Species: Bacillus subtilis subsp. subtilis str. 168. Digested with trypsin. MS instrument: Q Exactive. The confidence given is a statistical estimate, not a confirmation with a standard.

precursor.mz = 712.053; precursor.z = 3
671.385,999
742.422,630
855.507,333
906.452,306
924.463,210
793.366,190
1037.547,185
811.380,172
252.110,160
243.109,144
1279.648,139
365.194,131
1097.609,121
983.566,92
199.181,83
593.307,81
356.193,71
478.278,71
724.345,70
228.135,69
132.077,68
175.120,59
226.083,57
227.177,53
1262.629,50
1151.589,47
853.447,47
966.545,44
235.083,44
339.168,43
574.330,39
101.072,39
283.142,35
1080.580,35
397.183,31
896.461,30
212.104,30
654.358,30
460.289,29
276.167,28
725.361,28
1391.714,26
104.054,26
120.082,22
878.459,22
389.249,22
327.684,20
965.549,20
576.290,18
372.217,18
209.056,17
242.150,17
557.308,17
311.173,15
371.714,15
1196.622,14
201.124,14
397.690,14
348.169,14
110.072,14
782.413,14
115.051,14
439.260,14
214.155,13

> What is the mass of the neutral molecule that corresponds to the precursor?
By the relation M = (m/z − 1.00728) × 3, M is 2133.137 Da.

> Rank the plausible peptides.
NHLLDMSLLNQLAPNALTR
Chance of being right: 0.99
Alternative assignments: none close

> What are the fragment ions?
[(101.072, "imm(Q)"), (104.054, "imm(M)"), (110.072, "imm(H)"), (175.120, "y1"), (199.181, "internal-LL-CO"), (201.124, "internal-SL"), (212.104, "internal-PN"), (214.155, "internal-QL-CO"), (227.177, "internal-LL"), (228.135, "internal-LN"), (235.083, "b2-NH3"), (242.150, "internal-QL"), (243.109, "internal-NQ"), (252.110, "b2"), (276.167, "y2"), (283.142, "internal-APN"), (327.684, "y6-NH3++"), (348.169, "b3-NH3"), (356.193, "internal-LNQ"), (365.194, "b3"), (371.714, "y7++"), (389.249, "y3"), (397.183, "b7-H2O++"), (460.289, "y4"), (478.278, "b4"), (557.308, "y5-NH3"), (574.330, "y5"), (593.307, "b5"), (654.358, "y6-NH3"), (671.385, "y6"), (724.345, "b6"), (742.422, "y7"), (793.366, "b7-H2O"), (811.380, "b7"), (855.507, "y8"), (906.452, "b8-H2O"), (924.463, "b8"), (965.549, "y9-H2O"), (966.545, "y9-NH3"), (983.566, "y9"), (1037.547, "b9"), (1080.580, "y10-NH3"), (1097.609, "y10"), (1151.589, "b10"), (1262.629, "b11-NH3"), (1279.648, "b11")]

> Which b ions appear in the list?
b2, b3, b4, b5, b6, b7, b8, b9, b10 and b11.